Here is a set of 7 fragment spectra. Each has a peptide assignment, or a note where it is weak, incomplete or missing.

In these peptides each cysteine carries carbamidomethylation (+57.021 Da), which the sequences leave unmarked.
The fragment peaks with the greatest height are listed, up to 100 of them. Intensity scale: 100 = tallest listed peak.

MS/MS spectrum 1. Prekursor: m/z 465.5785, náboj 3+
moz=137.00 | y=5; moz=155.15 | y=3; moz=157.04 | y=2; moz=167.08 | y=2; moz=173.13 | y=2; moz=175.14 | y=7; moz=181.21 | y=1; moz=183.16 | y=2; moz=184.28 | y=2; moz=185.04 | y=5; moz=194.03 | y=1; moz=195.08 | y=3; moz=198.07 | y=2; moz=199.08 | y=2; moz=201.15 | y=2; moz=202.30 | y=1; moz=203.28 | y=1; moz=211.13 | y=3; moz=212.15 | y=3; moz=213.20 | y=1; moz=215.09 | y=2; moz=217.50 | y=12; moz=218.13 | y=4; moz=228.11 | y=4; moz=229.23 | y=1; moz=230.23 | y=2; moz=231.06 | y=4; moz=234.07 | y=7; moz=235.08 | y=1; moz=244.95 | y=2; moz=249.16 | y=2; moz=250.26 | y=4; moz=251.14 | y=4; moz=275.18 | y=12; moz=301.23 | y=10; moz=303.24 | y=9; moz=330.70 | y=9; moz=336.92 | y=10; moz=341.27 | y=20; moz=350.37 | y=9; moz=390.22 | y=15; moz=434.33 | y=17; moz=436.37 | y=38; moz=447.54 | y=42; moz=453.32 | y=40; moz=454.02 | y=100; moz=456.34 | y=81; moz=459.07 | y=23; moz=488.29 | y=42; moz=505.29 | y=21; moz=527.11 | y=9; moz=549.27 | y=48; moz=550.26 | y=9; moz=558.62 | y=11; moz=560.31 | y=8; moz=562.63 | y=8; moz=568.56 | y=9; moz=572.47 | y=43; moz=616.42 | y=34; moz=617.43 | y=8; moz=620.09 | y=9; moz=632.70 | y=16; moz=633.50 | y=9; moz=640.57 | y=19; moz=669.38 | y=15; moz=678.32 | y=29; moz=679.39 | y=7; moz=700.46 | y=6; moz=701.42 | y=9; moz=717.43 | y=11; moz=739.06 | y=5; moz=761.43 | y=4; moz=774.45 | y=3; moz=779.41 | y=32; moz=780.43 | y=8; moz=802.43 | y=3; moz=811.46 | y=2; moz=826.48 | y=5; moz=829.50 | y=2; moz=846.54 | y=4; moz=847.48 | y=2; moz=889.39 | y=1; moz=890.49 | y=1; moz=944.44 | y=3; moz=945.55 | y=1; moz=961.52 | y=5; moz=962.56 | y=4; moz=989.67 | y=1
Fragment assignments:
y1	175.14
y2	303.24
y3	434.33
y4	549.27
y4^2+	275.18
y5	678.32
y6	779.41
y6^2+	390.22
y7^2+	454.02
y10^2+	620.09
b3	341.27
b4	488.29
b5	616.42
b6	717.43
b7	846.54
b8	961.52
y5-H2O^2+	330.70
y6-H2O	761.43
b6-H2O^2+	350.37
b8-NH3	944.44
y4 iso1	550.26
b5 iso1	617.43
y5 iso1	679.39
y6 iso1	780.43
b7 iso1	847.48
b8-NH3 iso1	945.55
b8 iso1	962.56
Peptide call: RLAFQTEDMKR
Estimated confidence: 0.98

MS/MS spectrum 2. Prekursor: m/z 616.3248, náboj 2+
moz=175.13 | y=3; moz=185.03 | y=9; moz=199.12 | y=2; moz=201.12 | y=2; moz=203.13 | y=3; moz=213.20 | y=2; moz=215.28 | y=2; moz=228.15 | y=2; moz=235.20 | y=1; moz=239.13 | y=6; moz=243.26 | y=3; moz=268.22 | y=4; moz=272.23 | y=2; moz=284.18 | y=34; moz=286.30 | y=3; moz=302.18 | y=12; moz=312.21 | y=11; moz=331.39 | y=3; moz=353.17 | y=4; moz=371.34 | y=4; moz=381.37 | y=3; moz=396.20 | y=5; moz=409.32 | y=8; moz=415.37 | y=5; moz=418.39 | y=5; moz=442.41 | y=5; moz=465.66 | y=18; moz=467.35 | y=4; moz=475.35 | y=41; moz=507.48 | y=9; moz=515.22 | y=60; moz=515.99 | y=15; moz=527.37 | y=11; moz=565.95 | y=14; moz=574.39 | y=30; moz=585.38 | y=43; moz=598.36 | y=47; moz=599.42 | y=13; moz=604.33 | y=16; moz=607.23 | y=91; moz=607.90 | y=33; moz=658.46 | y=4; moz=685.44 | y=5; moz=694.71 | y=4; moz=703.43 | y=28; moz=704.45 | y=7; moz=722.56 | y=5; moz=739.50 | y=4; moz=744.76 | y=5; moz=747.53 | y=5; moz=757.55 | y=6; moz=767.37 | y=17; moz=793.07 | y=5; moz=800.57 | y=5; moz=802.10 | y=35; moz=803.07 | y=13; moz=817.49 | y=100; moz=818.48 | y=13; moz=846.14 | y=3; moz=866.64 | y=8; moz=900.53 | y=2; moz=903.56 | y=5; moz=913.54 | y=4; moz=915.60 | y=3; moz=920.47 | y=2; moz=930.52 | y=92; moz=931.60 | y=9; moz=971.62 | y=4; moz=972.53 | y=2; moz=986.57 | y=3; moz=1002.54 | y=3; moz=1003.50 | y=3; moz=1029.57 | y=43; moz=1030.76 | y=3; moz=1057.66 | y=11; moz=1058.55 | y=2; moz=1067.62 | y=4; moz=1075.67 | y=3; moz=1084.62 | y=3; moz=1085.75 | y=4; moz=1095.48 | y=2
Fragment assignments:
y2	312.21
y3	475.35
y4	574.39
y5	703.43
y6	817.49
y6^2+	409.32
y7	930.52
y8	1029.57
y8^2+	515.22
y9^2+	565.95
b2	203.13
b3	302.18
b4	415.37
b6	658.46
b7	757.55
b8	920.47
b9	1057.66
y5-H2O	685.44
y7-NH3	913.54
b2-H2O	185.03
b3-H2O	284.18
b7-H2O	739.50
b8-NH3	903.56
p-H2O^2+	607.23
y5 iso1	704.45
y6 iso1	818.48
y7 iso1	931.60
y8 iso1	1030.76
b9 iso1	1058.55
Peptide call: TTVINEVYHR
Estimated confidence: 0.99

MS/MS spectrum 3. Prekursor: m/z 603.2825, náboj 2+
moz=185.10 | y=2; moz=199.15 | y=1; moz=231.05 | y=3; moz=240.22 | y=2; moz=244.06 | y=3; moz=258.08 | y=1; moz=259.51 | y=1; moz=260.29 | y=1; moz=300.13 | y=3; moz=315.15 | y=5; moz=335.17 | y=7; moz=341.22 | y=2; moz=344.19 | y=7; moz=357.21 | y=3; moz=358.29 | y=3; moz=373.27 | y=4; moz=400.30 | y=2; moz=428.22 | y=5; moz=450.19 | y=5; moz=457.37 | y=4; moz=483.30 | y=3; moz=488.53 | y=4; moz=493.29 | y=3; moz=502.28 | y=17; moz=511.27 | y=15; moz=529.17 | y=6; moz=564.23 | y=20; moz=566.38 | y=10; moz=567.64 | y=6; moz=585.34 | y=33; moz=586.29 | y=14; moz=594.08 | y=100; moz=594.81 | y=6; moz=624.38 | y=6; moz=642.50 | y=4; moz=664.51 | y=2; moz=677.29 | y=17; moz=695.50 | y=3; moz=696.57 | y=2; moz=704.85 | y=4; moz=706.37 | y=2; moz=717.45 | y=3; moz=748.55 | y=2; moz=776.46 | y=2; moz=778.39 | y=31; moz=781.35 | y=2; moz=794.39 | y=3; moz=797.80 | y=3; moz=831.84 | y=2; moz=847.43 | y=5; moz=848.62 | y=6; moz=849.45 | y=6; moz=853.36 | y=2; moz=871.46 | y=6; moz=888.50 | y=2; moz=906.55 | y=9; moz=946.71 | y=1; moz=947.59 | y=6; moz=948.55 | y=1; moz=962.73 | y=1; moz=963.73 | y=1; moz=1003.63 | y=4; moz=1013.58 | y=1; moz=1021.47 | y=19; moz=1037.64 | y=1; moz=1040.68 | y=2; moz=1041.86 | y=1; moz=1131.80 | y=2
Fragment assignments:
y2	335.17
y3	450.19
y4	564.23
y5	677.29
y6	778.39
y8	906.55
y9	1021.47
b2	185.10
b3	300.13
b4	357.21
b5	428.22
b6	529.17
b7	642.50
b9	871.46
y9-H2O^2+	502.28
b7-H2O	624.38
b9-H2O	853.36
a5	400.30
b6-H2O or y9^2+	511.27
p-H2O^2+	594.08
Peptide call: AIDGATLNDCR
Estimated confidence: 0.99

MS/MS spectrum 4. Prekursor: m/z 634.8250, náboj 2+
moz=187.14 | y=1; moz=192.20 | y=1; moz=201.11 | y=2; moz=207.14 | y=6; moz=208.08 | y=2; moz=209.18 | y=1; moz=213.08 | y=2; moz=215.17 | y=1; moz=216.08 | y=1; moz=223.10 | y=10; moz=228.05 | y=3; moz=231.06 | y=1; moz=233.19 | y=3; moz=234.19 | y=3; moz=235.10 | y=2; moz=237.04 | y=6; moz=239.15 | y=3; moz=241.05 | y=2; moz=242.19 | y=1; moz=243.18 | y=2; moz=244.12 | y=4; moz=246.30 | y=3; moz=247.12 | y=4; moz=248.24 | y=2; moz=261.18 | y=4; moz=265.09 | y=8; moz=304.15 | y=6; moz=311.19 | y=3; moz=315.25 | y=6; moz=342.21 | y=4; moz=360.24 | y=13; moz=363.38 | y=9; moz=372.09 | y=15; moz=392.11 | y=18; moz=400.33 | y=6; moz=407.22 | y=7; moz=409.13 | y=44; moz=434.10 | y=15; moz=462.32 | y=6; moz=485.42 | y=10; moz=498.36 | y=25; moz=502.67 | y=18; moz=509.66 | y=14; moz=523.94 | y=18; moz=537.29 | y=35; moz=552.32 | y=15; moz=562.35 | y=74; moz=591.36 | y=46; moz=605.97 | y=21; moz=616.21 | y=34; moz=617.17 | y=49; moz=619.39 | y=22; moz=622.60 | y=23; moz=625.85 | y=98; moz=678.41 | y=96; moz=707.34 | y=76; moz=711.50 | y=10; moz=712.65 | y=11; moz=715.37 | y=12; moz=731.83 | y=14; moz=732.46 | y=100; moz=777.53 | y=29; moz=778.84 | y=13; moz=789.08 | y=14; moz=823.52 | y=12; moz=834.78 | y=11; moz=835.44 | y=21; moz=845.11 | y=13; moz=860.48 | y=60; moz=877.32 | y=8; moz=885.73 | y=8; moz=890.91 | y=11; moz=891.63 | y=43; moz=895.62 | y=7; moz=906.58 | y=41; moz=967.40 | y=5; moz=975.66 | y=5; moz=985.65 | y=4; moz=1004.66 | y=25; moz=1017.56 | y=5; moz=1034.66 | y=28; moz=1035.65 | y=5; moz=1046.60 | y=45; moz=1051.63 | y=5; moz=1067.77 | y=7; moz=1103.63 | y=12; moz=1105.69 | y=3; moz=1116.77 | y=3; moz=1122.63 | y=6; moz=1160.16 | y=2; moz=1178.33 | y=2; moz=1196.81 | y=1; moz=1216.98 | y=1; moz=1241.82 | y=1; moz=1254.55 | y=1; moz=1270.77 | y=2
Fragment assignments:
y2	223.10
y3	409.13
y5	537.29
y7	707.34
y8	835.44
y9	906.58
y10	1034.66
b3	363.38
b5	562.35
b6	619.39
b7	732.46
b9	860.48
b10	1046.60
b10^2+	523.94
b11	1103.63
b11^2+	552.32
y4-H2O	462.32
y10-NH3	1017.56
b7-NH3	715.37
a2	207.14
p-H2O^2+	625.85
y10 iso1	1035.65
Peptide call: AYKAQGLGAWGF
Estimated confidence: 0.99

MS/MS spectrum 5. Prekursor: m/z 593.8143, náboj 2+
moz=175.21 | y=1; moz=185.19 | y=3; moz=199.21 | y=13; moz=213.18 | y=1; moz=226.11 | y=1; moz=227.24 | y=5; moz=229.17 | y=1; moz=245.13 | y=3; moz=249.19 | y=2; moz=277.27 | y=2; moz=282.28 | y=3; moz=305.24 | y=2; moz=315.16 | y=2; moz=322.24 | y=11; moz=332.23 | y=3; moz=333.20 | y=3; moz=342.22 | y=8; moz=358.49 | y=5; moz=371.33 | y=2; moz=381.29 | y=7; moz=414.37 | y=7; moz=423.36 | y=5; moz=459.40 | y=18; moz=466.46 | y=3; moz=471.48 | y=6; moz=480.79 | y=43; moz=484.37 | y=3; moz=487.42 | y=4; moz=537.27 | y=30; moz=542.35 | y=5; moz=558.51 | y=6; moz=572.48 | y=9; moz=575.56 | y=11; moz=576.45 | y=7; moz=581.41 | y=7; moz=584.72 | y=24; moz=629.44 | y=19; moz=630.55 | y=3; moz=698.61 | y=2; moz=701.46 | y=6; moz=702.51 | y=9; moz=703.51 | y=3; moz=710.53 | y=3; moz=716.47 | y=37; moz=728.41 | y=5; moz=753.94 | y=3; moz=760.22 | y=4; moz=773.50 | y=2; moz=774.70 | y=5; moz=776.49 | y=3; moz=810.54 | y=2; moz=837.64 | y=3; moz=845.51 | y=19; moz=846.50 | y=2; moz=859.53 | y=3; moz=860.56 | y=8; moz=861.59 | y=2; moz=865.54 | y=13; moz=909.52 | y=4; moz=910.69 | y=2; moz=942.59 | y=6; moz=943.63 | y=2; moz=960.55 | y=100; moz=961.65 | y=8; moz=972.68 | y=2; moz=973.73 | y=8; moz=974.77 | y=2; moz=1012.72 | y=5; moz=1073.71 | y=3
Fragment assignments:
y1	175.21
y2	322.24
y3	459.40
y4	572.48
y5	629.44
y6	716.47
y7	845.51
y7^2+	423.36
y8	960.55
y8^2+	480.79
y9	1073.71
y9^2+	537.27
b2	227.24
b3	342.22
b4	471.48
b5	558.51
b7	728.41
b8	865.54
b9	1012.72
y2-NH3	305.24
y8-H2O	942.59
b7-H2O	710.53
a2	199.21
p-H2O^2+	584.72
y5 iso1	630.55
y7 iso1	846.50
y8-H2O iso1	943.63
y8 iso1	961.65
Peptide call: IIDESGLHFR
Estimated confidence: 0.50
Other candidates: LIDESGLHFR, probability 0.50
Leucine and isoleucine cannot be told apart here.

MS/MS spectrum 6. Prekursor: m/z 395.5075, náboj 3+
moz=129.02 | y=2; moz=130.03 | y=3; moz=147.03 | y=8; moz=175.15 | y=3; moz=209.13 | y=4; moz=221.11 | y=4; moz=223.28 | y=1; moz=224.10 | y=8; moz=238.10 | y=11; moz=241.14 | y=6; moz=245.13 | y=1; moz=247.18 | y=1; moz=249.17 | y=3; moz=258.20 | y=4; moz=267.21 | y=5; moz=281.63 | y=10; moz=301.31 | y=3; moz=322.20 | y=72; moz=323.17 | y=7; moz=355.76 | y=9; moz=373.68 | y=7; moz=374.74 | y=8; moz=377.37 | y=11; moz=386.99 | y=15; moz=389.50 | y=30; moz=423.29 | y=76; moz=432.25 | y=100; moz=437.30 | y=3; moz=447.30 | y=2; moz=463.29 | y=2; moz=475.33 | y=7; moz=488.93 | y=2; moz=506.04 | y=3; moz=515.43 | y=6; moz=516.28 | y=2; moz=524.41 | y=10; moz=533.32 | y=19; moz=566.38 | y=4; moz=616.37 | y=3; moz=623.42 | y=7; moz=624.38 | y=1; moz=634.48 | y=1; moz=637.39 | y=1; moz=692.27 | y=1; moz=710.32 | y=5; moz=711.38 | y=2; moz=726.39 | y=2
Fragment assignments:
y1	175.15
y2	322.20
y3	437.30
y4	566.38
y5	623.42
y6	710.32
y6^2+	355.76
y8^2+	488.93
y9^2+	524.41
b2	209.13
b4	475.33
b4^2+	238.10
b5^2+	281.63
b7^2+	374.74
b8^2+	432.25
b9^2+	506.04
b8-H2O^2+	423.29
a4	447.30
p-H2O^3+	389.50
y5 iso1	624.38
y6 iso1	711.38
Peptide call: HAEHSGEDFR
Estimated confidence: 0.99

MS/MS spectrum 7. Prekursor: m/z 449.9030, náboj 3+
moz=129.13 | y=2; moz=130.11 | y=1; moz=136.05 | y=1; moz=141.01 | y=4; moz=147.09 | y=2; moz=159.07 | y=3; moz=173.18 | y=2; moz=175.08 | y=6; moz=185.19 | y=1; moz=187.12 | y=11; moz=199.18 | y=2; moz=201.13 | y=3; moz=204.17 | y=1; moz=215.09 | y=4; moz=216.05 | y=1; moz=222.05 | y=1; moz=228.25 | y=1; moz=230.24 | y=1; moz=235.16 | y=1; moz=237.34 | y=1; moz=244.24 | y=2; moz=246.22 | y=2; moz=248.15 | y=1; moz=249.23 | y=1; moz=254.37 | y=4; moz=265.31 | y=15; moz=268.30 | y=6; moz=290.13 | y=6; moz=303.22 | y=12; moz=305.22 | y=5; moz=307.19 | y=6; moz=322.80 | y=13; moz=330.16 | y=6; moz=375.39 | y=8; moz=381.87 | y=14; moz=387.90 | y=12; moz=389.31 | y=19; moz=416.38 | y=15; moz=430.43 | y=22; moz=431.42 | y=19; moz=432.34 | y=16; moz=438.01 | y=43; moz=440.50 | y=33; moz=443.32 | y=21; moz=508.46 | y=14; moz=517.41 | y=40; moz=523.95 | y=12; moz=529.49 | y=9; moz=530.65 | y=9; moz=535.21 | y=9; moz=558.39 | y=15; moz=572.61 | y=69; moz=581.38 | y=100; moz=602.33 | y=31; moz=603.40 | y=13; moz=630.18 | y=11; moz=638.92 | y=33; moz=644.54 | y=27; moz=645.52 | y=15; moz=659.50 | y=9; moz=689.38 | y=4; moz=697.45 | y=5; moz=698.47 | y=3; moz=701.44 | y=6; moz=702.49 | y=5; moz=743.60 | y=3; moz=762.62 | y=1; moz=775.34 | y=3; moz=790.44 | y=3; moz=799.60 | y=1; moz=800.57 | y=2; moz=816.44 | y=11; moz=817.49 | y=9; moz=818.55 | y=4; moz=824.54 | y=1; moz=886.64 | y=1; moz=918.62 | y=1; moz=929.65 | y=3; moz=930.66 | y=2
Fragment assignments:
y1	147.09
y4	430.43
y6	659.50
y9^2+	517.41
y10^2+	581.38
y11^2+	638.92
b2	187.12
b6	689.38
y1-H2O	129.13
y9-H2O^2+	508.46
y10-H2O^2+	572.61
y11-H2O^2+	630.18
a2	159.07
y5 or b5	558.39
Peptide call: ADQDKMTQALVK
Estimated confidence: 0.99

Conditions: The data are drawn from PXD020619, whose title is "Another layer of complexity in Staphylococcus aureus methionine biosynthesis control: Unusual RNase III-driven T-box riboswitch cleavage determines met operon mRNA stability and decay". The biological source of the sample is Staphylococcus aureus subsp. aureus str. Newman. Proteins were cut into peptides with trypsin. Fragment masses are of low resolution, good to about 0.5 m/z.